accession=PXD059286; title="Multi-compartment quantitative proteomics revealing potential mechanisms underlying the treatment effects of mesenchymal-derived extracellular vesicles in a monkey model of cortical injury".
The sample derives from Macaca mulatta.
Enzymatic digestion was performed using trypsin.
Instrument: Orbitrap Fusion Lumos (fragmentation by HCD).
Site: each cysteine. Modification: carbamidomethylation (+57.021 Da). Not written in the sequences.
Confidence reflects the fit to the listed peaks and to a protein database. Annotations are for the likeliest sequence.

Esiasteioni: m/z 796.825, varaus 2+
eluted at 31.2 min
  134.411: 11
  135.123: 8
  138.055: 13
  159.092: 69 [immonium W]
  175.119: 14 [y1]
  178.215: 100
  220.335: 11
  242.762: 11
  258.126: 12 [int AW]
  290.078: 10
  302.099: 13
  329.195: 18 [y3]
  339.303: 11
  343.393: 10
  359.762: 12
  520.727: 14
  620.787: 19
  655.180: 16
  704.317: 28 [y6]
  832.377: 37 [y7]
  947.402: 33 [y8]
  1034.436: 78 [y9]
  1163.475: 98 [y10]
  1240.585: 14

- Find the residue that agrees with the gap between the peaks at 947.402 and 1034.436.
  The difference is 87.034, which corresponds to serine (S), residue mass 87.032.

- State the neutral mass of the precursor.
  The expression (m/z − 1.00728) × 2 evaluates to 1591.635 Da.

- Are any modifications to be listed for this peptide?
  None to report.

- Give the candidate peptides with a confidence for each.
  GDAWESDQCNTGPR 0.99

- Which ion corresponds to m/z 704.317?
  The identity of the m/z 704.317 peak is y6: the last 6 residues (CNTGPR), charge 1+.